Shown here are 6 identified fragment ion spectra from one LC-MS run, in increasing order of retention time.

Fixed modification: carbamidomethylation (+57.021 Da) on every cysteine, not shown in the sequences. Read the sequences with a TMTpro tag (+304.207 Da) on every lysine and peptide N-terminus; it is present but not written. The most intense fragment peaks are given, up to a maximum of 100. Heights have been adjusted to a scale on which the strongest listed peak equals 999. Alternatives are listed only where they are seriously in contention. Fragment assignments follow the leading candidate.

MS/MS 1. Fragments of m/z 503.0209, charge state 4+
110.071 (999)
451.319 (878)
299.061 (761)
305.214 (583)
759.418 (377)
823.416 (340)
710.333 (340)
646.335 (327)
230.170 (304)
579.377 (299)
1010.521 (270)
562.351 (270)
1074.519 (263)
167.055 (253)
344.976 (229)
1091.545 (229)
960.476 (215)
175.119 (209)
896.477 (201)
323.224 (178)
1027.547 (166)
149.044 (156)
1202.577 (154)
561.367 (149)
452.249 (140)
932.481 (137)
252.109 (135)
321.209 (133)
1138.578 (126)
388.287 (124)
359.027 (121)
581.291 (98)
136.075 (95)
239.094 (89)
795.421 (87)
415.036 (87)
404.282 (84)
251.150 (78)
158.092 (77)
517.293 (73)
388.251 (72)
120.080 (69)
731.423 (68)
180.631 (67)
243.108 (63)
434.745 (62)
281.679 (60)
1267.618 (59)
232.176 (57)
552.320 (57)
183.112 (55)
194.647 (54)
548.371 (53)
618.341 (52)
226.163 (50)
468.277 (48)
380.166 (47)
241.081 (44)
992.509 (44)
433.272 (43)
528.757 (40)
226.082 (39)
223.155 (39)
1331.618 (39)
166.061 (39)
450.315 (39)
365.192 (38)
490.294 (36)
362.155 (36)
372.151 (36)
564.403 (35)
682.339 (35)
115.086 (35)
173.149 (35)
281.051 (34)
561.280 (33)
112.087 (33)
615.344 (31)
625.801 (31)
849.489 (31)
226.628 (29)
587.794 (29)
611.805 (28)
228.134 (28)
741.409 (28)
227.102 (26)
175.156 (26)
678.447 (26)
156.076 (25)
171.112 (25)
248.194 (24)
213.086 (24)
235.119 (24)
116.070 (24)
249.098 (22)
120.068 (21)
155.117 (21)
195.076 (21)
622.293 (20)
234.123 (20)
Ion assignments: 110.071 (imm. H), 451.319 (y1), 305.214 (tag ion), 759.418 (b4-CH4SO), 823.416 (b4), 710.333 (b3), 646.335 (b3-CH4SO), 579.377 (y2), 1010.521 (b6-CH4SO), 562.351 (y2-NH3), 1074.519 (b6), 960.476 (b5), 896.477 (b5-CH4SO), 1202.577 (b7), 561.367 (y2-H2O), 452.249 (b1), 932.481 (a5), 1138.578 (b7-CH4SO), 581.291 (b2), 795.421 (a4), 517.293 (b2-CH4SO), 281.679 (y2-NH3^2), 1267.618 (b8-CH4SO), 226.163 (y1^2), 468.277 (y5^2), 380.166 (int(HNQ)), 528.757 (b6-H2O^2), 1331.618 (b8), 365.192 (int(LHN)), 372.151 (int(NQE)), 682.339 (a3), 678.447 (y3)
What it could be:
1. M[+15.9949]EELHNQEVQK, probability 0.99
Formula: C73[13C]14H143N19[15N]4O28S; Matched intensity: 56%; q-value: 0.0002; Organism: Mus musculus; Precursor neutral mass: 2008.054 Da

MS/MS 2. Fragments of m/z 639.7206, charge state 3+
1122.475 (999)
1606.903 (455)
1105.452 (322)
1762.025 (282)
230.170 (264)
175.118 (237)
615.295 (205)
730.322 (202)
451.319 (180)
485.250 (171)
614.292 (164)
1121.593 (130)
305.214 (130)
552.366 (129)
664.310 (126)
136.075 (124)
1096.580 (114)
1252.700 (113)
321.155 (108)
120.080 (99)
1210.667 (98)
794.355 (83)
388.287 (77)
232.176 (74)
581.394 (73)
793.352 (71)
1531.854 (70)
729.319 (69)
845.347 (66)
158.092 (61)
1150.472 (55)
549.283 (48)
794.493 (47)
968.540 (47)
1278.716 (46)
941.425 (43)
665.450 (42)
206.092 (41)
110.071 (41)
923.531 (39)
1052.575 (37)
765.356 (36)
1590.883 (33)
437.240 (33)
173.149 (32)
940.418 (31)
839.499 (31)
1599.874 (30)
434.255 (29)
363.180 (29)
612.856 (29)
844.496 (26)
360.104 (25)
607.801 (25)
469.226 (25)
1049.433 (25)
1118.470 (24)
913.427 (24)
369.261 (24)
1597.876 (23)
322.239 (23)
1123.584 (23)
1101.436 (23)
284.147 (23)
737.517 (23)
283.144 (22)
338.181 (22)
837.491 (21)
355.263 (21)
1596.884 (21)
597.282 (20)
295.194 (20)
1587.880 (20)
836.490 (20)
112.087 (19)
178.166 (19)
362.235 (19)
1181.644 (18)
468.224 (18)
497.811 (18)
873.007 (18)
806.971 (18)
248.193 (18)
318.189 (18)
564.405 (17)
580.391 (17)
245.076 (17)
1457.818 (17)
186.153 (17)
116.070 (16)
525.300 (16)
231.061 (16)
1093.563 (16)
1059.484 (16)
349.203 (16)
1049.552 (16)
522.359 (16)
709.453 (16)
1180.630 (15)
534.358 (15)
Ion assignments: 451.319 (y1), 305.214 (tag ion), 552.366 (y2), 1252.700 (b5), 794.493 (y4), 665.450 (y3), 923.531 (y5), 1052.575 (y6), 369.261 (b1^2), 737.517 (b1), 497.811 (b3^2), 1180.630 (y7), 534.358 (y2-H2O)
What it could be:
1. KQEEELTK, probability 0.90
Formula: C66[13C]21H148N14[15N]6O26; Matched intensity: 11%; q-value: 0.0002; Organism: Mus musculus; Precursor neutral mass: 1916.140 Da
Probably mixed in: EDDEFYR, charge 2, m/z 639.30; its peaks: 175.118 (y1), 338.181 (y2), 485.250 (y3), 549.283 (b2), 614.292 (y4), 664.310 (b3), 729.319 (y5), 793.352 (b4), 940.418 (b5)

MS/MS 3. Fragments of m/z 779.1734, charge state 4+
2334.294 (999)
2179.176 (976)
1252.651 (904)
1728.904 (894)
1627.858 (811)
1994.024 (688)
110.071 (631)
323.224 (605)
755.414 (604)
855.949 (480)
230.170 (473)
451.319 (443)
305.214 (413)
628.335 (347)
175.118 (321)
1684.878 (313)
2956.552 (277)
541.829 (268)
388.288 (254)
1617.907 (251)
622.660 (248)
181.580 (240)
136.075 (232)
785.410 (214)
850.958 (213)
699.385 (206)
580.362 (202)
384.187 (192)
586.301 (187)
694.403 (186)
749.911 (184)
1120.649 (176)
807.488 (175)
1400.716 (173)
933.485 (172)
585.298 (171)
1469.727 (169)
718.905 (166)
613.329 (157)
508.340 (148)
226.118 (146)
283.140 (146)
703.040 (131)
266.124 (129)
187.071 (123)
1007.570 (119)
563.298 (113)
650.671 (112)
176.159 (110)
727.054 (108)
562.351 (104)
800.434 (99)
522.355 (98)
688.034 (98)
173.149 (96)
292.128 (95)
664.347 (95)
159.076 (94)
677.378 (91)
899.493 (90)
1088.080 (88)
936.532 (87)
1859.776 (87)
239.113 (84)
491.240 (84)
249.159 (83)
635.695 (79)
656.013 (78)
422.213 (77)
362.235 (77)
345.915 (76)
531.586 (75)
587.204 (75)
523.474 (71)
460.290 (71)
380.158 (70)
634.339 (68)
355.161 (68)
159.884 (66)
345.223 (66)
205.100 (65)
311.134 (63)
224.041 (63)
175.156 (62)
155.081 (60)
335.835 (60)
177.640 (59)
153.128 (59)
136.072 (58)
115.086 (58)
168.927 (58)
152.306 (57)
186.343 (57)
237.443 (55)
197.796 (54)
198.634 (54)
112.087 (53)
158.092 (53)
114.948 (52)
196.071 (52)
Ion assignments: 1728.904 (b13), 1627.858 (b12), 1994.024 (b15), 110.071 (imm. H), 855.949 (b13-H2O^2), 451.319 (y1), 305.214 (tag ion), 622.660 (b14^3), 699.385 (b10^2), 580.362 (y2), 384.187 (int(TPGQ)), 694.403 (y3), 749.911 (b11^2), 1120.649 (y7), 807.488 (y4), 933.485 (b14^2), 283.140 (int(PGQ)), 703.040 (b16^3), 1007.570 (y6), 563.298 (b2), 562.351 (y2-H2O), 664.347 (b3), 677.378 (y3-NH3), 899.493 (y13-H2O^2), 936.532 (y5), 112.087 (imm. R-NH3)
What it could be:
1. EETPGQRPVVTETHQLAELNEK, probability 0.99
Formula: C122[13C]14H223N33[15N]4O45; Matched intensity: 36%; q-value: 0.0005; Organism: Mus musculus; Precursor neutral mass: 3112.664 Da

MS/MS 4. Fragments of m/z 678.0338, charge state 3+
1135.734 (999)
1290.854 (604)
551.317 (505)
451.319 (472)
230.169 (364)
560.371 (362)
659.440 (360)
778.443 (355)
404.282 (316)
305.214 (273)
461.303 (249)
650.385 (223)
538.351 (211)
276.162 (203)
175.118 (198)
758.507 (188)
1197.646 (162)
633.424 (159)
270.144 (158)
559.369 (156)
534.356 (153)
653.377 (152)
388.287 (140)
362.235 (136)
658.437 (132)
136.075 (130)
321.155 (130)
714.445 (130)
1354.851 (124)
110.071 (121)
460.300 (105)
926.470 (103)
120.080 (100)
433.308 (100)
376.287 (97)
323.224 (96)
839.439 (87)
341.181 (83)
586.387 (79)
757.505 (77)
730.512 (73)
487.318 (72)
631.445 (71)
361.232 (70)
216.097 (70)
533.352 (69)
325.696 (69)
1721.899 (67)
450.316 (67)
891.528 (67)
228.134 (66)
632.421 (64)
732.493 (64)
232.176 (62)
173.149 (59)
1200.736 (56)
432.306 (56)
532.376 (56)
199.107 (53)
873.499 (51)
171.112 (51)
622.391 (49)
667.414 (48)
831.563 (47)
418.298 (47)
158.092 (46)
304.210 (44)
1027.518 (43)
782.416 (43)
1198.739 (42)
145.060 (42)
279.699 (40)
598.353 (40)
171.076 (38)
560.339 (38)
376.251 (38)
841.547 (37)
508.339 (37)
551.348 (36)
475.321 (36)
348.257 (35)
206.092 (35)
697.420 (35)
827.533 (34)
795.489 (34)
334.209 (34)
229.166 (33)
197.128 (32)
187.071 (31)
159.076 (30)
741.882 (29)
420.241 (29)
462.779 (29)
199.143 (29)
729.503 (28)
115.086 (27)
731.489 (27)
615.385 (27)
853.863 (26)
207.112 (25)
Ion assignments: 551.317 (b2), 451.319 (y1), 778.443 (b4), 404.282 (b1), 305.214 (tag ion), 650.385 (b3), 538.351 (y2), 653.377 (y3), 714.445 (b4-CH4SO), 926.470 (y6), 433.308 (y1-H2O), 376.287 (a1), 839.439 (y5), 586.387 (b3-CH4SO), 487.318 (b2-CH4SO), 891.528 (b5), 622.391 (a3), 1027.518 (y7), 782.416 (y4), 827.533 (b5-CH4SO)
What it could be:
1. VM[+15.9949]VQINTSGEDSK, probability 0.99
Formula: C73[13C]14H148N18[15N]4O30S; Matched intensity: 30%; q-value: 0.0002; Organism: Mus musculus; Precursor neutral mass: 2031.080 Da

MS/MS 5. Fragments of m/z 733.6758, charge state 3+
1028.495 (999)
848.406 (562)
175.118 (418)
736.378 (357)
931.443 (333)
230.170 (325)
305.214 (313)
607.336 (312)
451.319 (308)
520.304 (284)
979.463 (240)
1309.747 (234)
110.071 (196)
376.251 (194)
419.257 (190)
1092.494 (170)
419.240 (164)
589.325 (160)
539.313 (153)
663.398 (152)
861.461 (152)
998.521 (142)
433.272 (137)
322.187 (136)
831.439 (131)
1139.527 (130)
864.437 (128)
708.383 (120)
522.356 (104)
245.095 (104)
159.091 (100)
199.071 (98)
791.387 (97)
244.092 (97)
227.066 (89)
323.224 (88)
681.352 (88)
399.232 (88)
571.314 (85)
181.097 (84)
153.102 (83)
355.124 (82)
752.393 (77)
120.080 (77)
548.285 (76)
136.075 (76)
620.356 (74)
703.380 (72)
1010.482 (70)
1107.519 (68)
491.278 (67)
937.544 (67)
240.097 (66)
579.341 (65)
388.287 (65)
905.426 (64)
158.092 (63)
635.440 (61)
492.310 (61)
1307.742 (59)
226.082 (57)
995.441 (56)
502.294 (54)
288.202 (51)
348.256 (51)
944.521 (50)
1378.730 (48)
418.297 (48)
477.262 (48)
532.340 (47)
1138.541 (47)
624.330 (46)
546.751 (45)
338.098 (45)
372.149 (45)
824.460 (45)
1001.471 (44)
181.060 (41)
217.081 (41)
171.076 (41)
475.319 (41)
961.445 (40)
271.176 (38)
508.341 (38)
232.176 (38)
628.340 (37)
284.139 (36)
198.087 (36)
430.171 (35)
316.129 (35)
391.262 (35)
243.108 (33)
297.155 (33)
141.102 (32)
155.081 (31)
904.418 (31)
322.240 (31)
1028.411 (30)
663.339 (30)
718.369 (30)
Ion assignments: 1028.495 (y9-CH4SO), 848.406 (y7), 175.118 (y1), 736.378 (b4), 931.443 (y8-CH4SO), 305.214 (tag ion), 607.336 (b3), 520.304 (b2), 979.463 (b6), 419.257 (b1), 1092.494 (y9), 419.240 (y3), 589.325 (b3-H2O), 864.437 (b5), 708.383 (a4), 159.091 (imm. W), 791.387 (y6), 548.285 (y4), 1107.519 (b7), 579.341 (a3), 158.092 (y1-NH3), 492.310 (a2), 995.441 (y8), 502.294 (b2-H2O), 288.202 (y2), 546.751 (y9^2), 372.149 (int(QDQ)), 961.445 (b6-H2O), 271.176 (y2-NH3), 430.171 (int(QPM[+15.9949]G)), 391.262 (a1), 718.369 (b4-H2O)
What it could be:
1. NTSEQDQPM[+15.9949]GGWEMIR, probability 0.99
Formula: C85[13C]7H144N24[15N]2O32S2; Matched intensity: 51%; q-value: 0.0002; Organism: Mus musculus; Precursor neutral mass: 2198.006 Da
Probably mixed in: ASKPMKPAASDLPVPAEGVR, charge 4, m/z 734.18; its peaks: 628.340 (y6), 824.460 (y8), 937.544 (y9), 1378.730 (y14)

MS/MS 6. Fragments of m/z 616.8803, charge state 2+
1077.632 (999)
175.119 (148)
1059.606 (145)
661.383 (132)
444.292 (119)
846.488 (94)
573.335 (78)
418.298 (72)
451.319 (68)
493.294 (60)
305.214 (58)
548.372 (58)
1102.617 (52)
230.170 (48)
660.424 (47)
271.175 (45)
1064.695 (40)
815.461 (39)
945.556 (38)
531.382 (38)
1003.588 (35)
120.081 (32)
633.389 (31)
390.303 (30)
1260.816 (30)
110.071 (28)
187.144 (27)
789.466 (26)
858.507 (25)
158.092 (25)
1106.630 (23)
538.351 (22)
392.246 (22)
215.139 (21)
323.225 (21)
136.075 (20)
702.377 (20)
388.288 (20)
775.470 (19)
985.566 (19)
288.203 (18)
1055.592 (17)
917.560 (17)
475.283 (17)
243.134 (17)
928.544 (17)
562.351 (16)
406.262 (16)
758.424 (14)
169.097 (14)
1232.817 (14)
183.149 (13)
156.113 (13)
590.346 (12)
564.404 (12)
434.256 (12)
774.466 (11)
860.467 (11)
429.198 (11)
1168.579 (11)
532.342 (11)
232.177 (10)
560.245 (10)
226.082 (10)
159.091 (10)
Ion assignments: 175.119 (y1), 444.292 (y4), 846.488 (b5), 573.335 (y5), 418.298 (b1), 305.214 (tag ion), 660.424 (b3), 271.175 (y2-NH3), 815.461 (y7), 945.556 (b6), 531.382 (b2), 390.303 (a1), 789.466 (b4), 158.092 (y1-NH3), 702.377 (y6), 288.203 (y2), 917.560 (a6), 429.198 (int(LEEG))
What it could be:
1. LLEEGVLR, probability 0.99
Formula: C49[13C]7H98N12[15N]2O16; Matched intensity: 29%; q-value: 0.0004; Organism: Mus musculus; Precursor neutral mass: 1231.746 Da

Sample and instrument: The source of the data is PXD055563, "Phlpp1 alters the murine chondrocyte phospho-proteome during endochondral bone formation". Sample: Mus musculus. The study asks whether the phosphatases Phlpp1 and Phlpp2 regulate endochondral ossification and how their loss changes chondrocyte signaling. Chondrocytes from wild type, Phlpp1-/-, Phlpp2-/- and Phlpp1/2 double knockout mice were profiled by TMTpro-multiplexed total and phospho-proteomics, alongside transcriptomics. The digest was prepared with trypsin. MS used: Orbitrap Fusion Lumos.